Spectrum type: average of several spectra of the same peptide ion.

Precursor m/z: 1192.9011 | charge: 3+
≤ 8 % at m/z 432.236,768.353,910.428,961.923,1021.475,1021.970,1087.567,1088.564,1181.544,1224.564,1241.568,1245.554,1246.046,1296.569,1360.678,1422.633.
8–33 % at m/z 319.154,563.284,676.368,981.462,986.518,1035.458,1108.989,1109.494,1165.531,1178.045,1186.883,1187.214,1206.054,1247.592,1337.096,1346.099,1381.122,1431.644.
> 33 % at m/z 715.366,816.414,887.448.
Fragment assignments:
319.15 y3 +DGK
432.24 y4 +L
715.37 y6 +PW
816.41 y7 +T
887.45 y8 +A
986.52 y9 +V
1087.57 y10 +T
1247.59 y11 +C[Carbamidomethyl]
1360.68 y12 +I
1021.48 y18++
1206.05 y22++
1241.57 y23++ +A
563.28 b6
676.37 b7 +L
910.43 b9 +SM[Oxidation]
981.46 b10 +A
768.35 b16++
961.92 b20++
1035.46 b21++ +F
1108.99 b22++ +F
1165.53 b23++ +I
1245.55 b24++ +C[Carbamidomethyl]
1381.12 b27++ +TVA
1431.64 b28++ +T
1337.10 b26-NH3++
1422.63 b28-H2O++
1186.88 p-H2O+++
1187.21 p-NH3+++
1021.97 y18++ M+1
1088.56 y10 M+1
1109.49 b22++ M+1
1246.05 b24++ M+1
Best candidate: HTAPGVLSM[Oxidation]ANAGPNTN[Deamidated]GSQFFIC[Carbamidomethyl]TVATPWLDGK, moderate / HTAPGVLSM[Oxidation]ANAGPN[Deamidated]TNGSQFFIC[Carbamidomethyl]TVATPWLDGK, very weak / HTAPGVLSM[Oxidation]ANAGPNTNGSQ[Deamidated]FFIC[Carbamidomethyl]TVATPWLDGK, very weak / HTAPGVLSM[Oxidation]AN[Deamidated]AGPNTNGSQFFIC[Carbamidomethyl]TVATPWLDGK, very weak
The site of the modification is ambiguous.

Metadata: The analysed material came from Zea mays. Fragmentation = CID.